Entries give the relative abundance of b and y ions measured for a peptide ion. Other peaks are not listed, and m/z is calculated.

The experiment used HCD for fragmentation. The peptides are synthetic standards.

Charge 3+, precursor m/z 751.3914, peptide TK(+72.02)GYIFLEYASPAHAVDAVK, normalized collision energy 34
mz=147.113 int=40 <y_1>
mz=246.181 int=14 <y_2>
mz=302.171 int=64 <b_2>
mz=317.218 int=22 <y_3>
mz=359.193 int=60 <b_3>
mz=370.208 int=10 <y_7++>
mz=432.245 int=12 <y_4>
mz=448.250 int=6 <b_7++>
mz=454.253 int=18 <y_9++>
mz=497.769 int=13 <y_10++>
mz=512.771 int=4 <b_8++>
mz=522.256 int=18 <b_4>
mz=531.314 int=13 <y_5>
mz=533.288 int=4 <y_11++>
mz=602.351 int=27 <y_6>
mz=614.820 int=12 <y_12++>
mz=635.340 int=15 <b_5>
mz=673.337 int=5 <b_11++>
mz=679.341 int=14 <y_13++>
mz=735.883 int=8 <y_14++>
mz=739.410 int=25 <y_7>
mz=757.382 int=6 <b_13++>
mz=782.408 int=19 <b_6>
mz=809.417 int=16 <y_15++>
mz=810.447 int=13 <y_8>
mz=895.492 int=6 <b_7>
mz=907.500 int=100 <y_9>
mz=947.491 int=6 <y_17++>
mz=994.532 int=71 <y_10>
mz=1024.535 int=22 <b_8>
mz=1065.569 int=67 <y_11>
mz=1187.598 int=5 <b_9>
mz=1228.632 int=62 <y_12>
mz=1357.675 int=41 <y_13>
mz=1470.759 int=22 <y_14>
mz=1617.827 int=12 <y_15>

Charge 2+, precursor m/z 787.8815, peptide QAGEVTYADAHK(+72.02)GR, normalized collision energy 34
mz=175.119 int=9 <y_1>
mz=200.103 int=16 <b_2>
mz=232.140 int=13 <y_2>
mz=257.124 int=5 <b_3>
mz=386.167 int=14 <b_4>
mz=413.712 int=2 <y_7++>
mz=432.257 int=13 <y_3>
mz=485.235 int=3 <b_5>
mz=495.244 int=5 <y_8++>
mz=545.767 int=7 <y_9++>
mz=569.315 int=17 <y_4>
mz=586.283 int=1 <b_6>
mz=595.302 int=3 <y_10++>
mz=640.353 int=63 <y_5>
mz=688.334 int=2 <y_12++>
mz=723.852 int=1 <y_13++>
mz=749.346 int=1 <b_7>
mz=755.379 int=29 <y_6>
mz=826.417 int=51 <y_7>
mz=935.411 int=1 <b_9>
mz=989.480 int=58 <y_8>
mz=1090.528 int=100 <y_9>
mz=1143.506 int=1 <b_11>
mz=1189.596 int=39 <y_10>
mz=1318.639 int=7 <y_11>
mz=1375.660 int=32 <y_12>
mz=1400.644 int=1 <b_13>
mz=1446.697 int=6 <y_13>

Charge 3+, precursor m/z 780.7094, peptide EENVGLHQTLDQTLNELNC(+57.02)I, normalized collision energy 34
mz=132.102 int=18 <y_1>
mz=259.092 int=30 <b_2>
mz=292.133 int=100 <y_2>
mz=373.135 int=20 <b_3>
mz=406.175 int=17 <y_3>
mz=472.204 int=6 <b_4>
mz=504.741 int=4 <b_9++>
mz=519.260 int=13 <y_4>
mz=618.796 int=6 <b_11++>
mz=733.350 int=17 <b_13++>
mz=762.345 int=13 <y_6>
mz=779.368 int=24 <b_7>
mz=846.913 int=6 <b_15++>
mz=907.427 int=12 <b_8>
mz=911.434 int=13 <b_16++>
mz=976.477 int=51 <y_8>
mz=1008.474 int=24 <b_9>
mz=1041.518 int=10 <y_18++>
mz=1104.535 int=11 <y_9>
mz=1121.559 int=17 <b_10>
mz=1219.562 int=19 <y_10>
mz=1236.585 int=36 <b_11>
mz=1332.646 int=12 <y_11>
mz=1364.644 int=19 <b_12>
mz=1465.692 int=14 <b_13>
mz=1561.753 int=12 <y_13>
mz=1578.776 int=11 <b_14>

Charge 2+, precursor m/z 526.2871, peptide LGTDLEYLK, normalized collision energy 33
mz=147.113 int=41 <y_1>
mz=171.113 int=37 <b_2>
mz=260.197 int=20 <y_2>
mz=272.160 int=6 <b_3>
mz=387.187 int=7 <b_4>
mz=423.260 int=35 <y_3>
mz=552.303 int=25 <y_4>
mz=665.387 int=39 <y_5>
mz=780.414 int=41 <y_6>
mz=792.377 int=4 <b_7>
mz=881.461 int=41 <y_7>
mz=938.483 int=100 <y_8>

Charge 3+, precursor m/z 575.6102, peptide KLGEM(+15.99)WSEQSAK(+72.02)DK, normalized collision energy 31
mz=147.113 int=41 <y_1>
mz=242.186 int=3 <b_2>
mz=262.140 int=100 <y_2>
mz=288.147 int=6 <b_5++>
mz=299.208 int=1 <b_3>
mz=310.666 int=3 <y_5++>
mz=374.695 int=1 <y_6++>
mz=381.186 int=11 <b_6++>
mz=424.702 int=4 <b_7++>
mz=428.250 int=9 <b_4>
mz=462.256 int=16 <y_3>
mz=489.223 int=2 <b_8++>
mz=533.293 int=33 <y_4>
mz=553.253 int=4 <b_9++>
mz=596.769 int=1 <b_10++>
mz=620.325 int=52 <y_5>
mz=748.384 int=24 <y_6>
mz=761.365 int=15 <b_6>
mz=848.397 int=14 <b_7>
mz=877.426 int=10 <y_7>
mz=964.458 int=12 <y_8>
mz=977.440 int=13 <b_8>
mz=1150.537 int=1 <y_9>
mz=1263.567 int=1 <b_11>

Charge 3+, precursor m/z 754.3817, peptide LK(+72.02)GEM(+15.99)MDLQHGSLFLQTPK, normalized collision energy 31
mz=147.113 int=25 <y_1>
mz=244.166 int=100 <y_2>
mz=314.207 int=75 <b_2>
mz=345.213 int=30 <y_3>
mz=371.229 int=10 <b_3>
mz=473.272 int=12 <y_4>
mz=500.271 int=5 <b_4>
mz=564.314 int=9 <y_10++>
mz=586.356 int=18 <y_5>
mz=636.292 int=9 <b_10++>
mz=647.307 int=5 <b_5>
mz=708.318 int=1 <b_12++>
mz=733.424 int=23 <y_6>
mz=742.399 int=13 <y_13++>
mz=764.860 int=1 <b_13++>
mz=807.919 int=16 <y_14++>
mz=838.395 int=15 <b_14++>
mz=846.508 int=8 <y_7>
mz=893.374 int=6 <b_7>
mz=933.540 int=13 <y_8>
mz=945.958 int=4 <y_16++>
mz=974.469 int=57 <y_17++>
mz=990.562 int=51 <y_9>
mz=1009.490 int=2 <b_17++>
mz=1074.527 int=20 <y_18++>
mz=1127.621 int=17 <y_10>
mz=1134.517 int=8 <b_9>
mz=1255.679 int=8 <y_11>
mz=1368.763 int=3 <y_12>
mz=1483.790 int=1 <y_13>

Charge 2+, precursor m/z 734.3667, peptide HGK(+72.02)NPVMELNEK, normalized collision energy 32
mz=147.113 int=79 <y_1>
mz=195.088 int=100 <b_2>
mz=276.155 int=51 <y_2>
mz=353.188 int=19 <b_6++>
mz=390.198 int=57 <y_3>
mz=395.204 int=39 <b_3>
mz=418.708 int=14 <b_7++>
mz=480.247 int=4 <y_8++>
mz=483.229 int=22 <b_8++>
mz=503.282 int=49 <y_4>
mz=509.247 int=90 <b_4>
mz=537.268 int=12 <y_9++>
mz=539.771 int=4 <b_9++>
mz=606.299 int=9 <b_5>
mz=632.325 int=40 <y_5>
mz=661.314 int=10 <b_11++>
mz=705.368 int=62 <b_6>
mz=763.365 int=17 <y_6>
mz=836.408 int=51 <b_7>
mz=862.434 int=6 <y_7>
mz=959.487 int=67 <y_8>
mz=965.451 int=51 <b_8>
mz=1073.530 int=34 <y_9>
mz=1078.535 int=26 <b_9>
mz=1192.578 int=13 <b_10>
mz=1273.646 int=23 <y_10>
mz=1321.620 int=1 <b_11>
mz=1330.667 int=31 <y_11>

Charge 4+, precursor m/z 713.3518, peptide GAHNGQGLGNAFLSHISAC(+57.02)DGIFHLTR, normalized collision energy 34
mz=175.119 int=93 <y_1>
mz=263.658 int=38 <y_4++>
mz=266.125 int=44 <b_3>
mz=276.167 int=22 <y_2>
mz=337.193 int=38 <y_5++>
mz=389.251 int=44 <y_3>
mz=526.310 int=70 <y_4>
mz=638.809 int=41 <y_11++>
mz=673.378 int=100 <y_5>
mz=763.880 int=36 <y_13++>
mz=807.396 int=25 <y_14++>
mz=843.484 int=43 <y_7>
mz=937.473 int=80 <y_16++>
mz=1276.610 int=66 <y_11>
mz=1389.694 int=38 <y_12>

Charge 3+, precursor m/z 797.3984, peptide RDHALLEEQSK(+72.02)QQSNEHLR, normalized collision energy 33
mz=175.119 int=36 <y_1>
mz=213.135 int=3 <y_3++>
mz=240.619 int=7 <b_4++>
mz=272.135 int=18 <b_2>
mz=288.203 int=24 <y_2>
mz=297.161 int=20 <b_5++>
mz=353.703 int=14 <b_6++>
mz=409.194 int=13 <b_3>
mz=418.225 int=40 <b_7++>
mz=425.262 int=40 <y_3>
mz=442.223 int=5 <y_7++>
mz=480.231 int=33 <b_4>
mz=482.746 int=28 <b_8++>
mz=506.252 int=3 <y_8++>
mz=546.775 int=26 <b_9++>
mz=554.305 int=21 <y_4>
mz=590.291 int=9 <b_10++>
mz=593.315 int=62 <b_5>
mz=606.310 int=12 <y_9++>
mz=649.826 int=13 <y_10++>
mz=668.347 int=30 <y_5>
mz=690.349 int=7 <b_11++>
mz=706.399 int=49 <b_6>
mz=754.379 int=15 <b_12++>
mz=755.379 int=84 <y_6>
mz=778.377 int=4 <y_12++>
mz=818.408 int=8 <b_13++>
mz=835.442 int=42 <b_7>
mz=883.438 int=82 <y_7>
mz=964.485 int=55 <b_8>
mz=983.467 int=10 <b_16++>
mz=1011.497 int=100 <y_8>
mz=1051.996 int=7 <b_17++>
mz=1060.030 int=7 <y_17++>
mz=1092.543 int=37 <b_9>
mz=1179.575 int=36 <b_10>
mz=1211.613 int=29 <y_9>
mz=1298.645 int=46 <y_10>
mz=1379.691 int=18 <b_11>
mz=1426.703 int=9 <y_11>
mz=1507.750 int=8 <b_12>
mz=1555.746 int=6 <y_12>
mz=1635.808 int=3 <b_13>
mz=1684.789 int=3 <y_13>

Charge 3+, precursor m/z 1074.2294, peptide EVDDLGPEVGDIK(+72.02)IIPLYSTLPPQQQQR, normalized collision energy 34
mz=175.119 int=6 <y_1>
mz=229.118 int=4 <b_2>
mz=303.178 int=1 <y_2>
mz=344.145 int=1 <b_3>
mz=392.707 int=4 <y_6++>
mz=431.236 int=2 <y_3>
mz=441.233 int=17 <y_7++>
mz=459.172 int=3 <b_4>
mz=559.295 int=3 <y_4>
mz=572.256 int=2 <b_5>
mz=629.278 int=2 <b_6>
mz=687.353 int=1 <y_5>
mz=720.349 int=1 <b_13++>
mz=726.330 int=2 <b_7>
mz=776.891 int=1 <b_14++>
mz=784.406 int=8 <y_6>
mz=833.433 int=1 <b_15++>
mz=855.373 int=3 <b_8>
mz=881.459 int=100 <y_7>
mz=954.441 int=5 <b_9>
mz=994.543 int=7 <y_8>
mz=1011.463 int=1 <b_10>
mz=1095.591 int=5 <y_9>
mz=1126.490 int=3 <b_11>
mz=1182.623 int=8 <y_10>
mz=1239.574 int=3 <b_12>
mz=1331.697 int=2 <b_24++>
mz=1345.686 int=6 <y_11>
mz=1439.690 int=2 <b_13>
mz=1458.770 int=1 <y_12>
mz=1459.755 int=3 <b_26++>
mz=1552.774 int=1 <b_14>
mz=1555.823 int=15 <y_13>
mz=1665.858 int=1 <b_15>
mz=1668.907 int=1 <y_14>
mz=1781.991 int=1 <y_15>

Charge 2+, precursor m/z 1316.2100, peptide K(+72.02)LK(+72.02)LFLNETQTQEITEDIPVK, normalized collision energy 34
mz=147.113 int=15 <y_1>
mz=314.207 int=44 <b_2>
mz=343.234 int=60 <y_3>
mz=456.318 int=22 <y_4>
mz=514.324 int=100 <b_3>
mz=571.345 int=9 <y_5>
mz=627.408 int=17 <b_4>
mz=774.476 int=13 <b_5>
mz=801.435 int=9 <y_7>

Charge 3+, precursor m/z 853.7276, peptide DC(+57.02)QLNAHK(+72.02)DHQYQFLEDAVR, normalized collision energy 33
mz=175.119 int=43 <y_1>
mz=274.187 int=5 <y_2>
mz=295.151 int=2 <y_5++>
mz=345.224 int=72 <y_3>
mz=460.251 int=32 <y_4>
mz=589.294 int=33 <y_5>
mz=702.378 int=47 <y_6>
mz=703.347 int=8 <y_11++>
mz=760.860 int=2 <y_12++>
mz=849.446 int=78 <y_7>
mz=855.868 int=3 <b_13++>
mz=860.918 int=28 <y_13++>
mz=929.448 int=59 <y_14++>
mz=964.966 int=34 <y_15++>
mz=977.505 int=54 <y_8>
mz=1021.988 int=61 <y_16++>
mz=1078.530 int=42 <y_17++>
mz=1140.568 int=100 <y_9>
mz=1142.559 int=25 <y_18++>
mz=1268.627 int=38 <y_10>
mz=1405.686 int=33 <y_11>
mz=1520.713 int=28 <y_12>
mz=1720.829 int=11 <y_13>